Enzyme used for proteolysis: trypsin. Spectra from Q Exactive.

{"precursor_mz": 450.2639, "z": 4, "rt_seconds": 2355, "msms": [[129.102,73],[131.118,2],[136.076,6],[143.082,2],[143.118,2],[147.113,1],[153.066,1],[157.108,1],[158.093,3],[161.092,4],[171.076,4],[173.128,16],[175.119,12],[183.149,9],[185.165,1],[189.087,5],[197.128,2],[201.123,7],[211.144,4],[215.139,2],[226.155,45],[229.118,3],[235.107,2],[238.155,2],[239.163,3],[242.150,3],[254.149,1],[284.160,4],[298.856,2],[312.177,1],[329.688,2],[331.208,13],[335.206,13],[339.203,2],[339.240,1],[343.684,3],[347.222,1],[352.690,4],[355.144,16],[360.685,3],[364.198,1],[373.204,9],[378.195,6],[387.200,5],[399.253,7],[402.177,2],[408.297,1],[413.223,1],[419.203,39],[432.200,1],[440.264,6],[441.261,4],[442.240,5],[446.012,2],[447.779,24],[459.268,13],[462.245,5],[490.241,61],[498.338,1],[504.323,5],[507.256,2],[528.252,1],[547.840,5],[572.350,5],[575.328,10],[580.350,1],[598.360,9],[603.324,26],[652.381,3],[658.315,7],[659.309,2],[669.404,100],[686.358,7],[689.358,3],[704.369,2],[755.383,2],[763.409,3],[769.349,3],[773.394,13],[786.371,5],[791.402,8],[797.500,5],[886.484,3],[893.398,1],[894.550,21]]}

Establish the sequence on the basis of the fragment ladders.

The precursor ion at m/z 450.2639 carries charge 4+, so its neutral mass is 1797.026 Da.

Stepping through the y ions from the C-terminus, beginning from water plus a proton (19.018):
y1 175.119: +156.101 = R
y(n) 331.208: +156.089 = a gap that may be R, or G + V (this step gives no order)
y(n) 459.268: +128.060 = Q
y(n) 572.350: +113.082 = L/I
y(n) 669.404: +97.054 = P
y(n) 797.500: +128.096 = K
y(n) 894.550: +97.050 = P
The last y ion falls 903.48 short of MH+, which corresponds to a stretch of undetermined residues

b series, read from the N-terminus, starting from a proton (1.007):
b(n) 419.203: +418.196 = a stretch of undetermined residues
b(n) 490.241: +71.038 = A
b(n) 603.324: +113.083 = L/I
b(n) 704.369: +101.045 = T
b(n) 791.402: +87.033 = S

From b 791.402, y 894.550 and the neutral mass: 113.09 = L/I

Together the steps give [gap 418.196]ALTSLPKPLQ[gap 156.089]R, with each open stretch written as its mass. Read L as L or I.

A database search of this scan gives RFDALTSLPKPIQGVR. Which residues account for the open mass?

418.196 Da is RFD, whose residues add up to 418.196.
156.089 Da is GV, whose residues add up to 156.090.
The whole peptide comes to 1797.026 Da, against 1797.026 measured.

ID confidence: 99%
Explained peaks: y1-H2O (157.108), y1-NH3 (158.093), TS-CO internal (161.092), TS-H2O internal (171.076), SL-CO internal (173.128), y1 (175.119), LP-CO internal (183.149), TS internal (189.087), LT-H2O internal (197.128), SL internal (201.123), LP internal (211.144), LT internal (215.139), PK internal (226.155), IQ internal (242.150), y8 3+ (298.856), y3 (331.208), y6 2+ (335.206), PIQ internal (339.203), LPK internal (339.240), b6-H2O 2+ (343.684), b6 2+ (352.690), b7-H2O 2+ (387.200), y7 2+ (399.253), b3-NH3 (402.177), b3 (419.203), y4-NH3 (442.240), y8 2+ (447.779), y4 (459.268), a4 (462.245), b4 (490.241), y9 2+ (504.323), y10 2+ (547.840), y5 (572.350), a5 (575.328), y11 2+ (598.360), b5 (603.324), y6-NH3 (652.381), y6 (669.404), b6-H2O (686.358), b6 (704.369), a7 (763.409), b7-H2O (773.394), b7 (791.402), y7 (797.500), b8-H2O (886.484), y8 (894.550)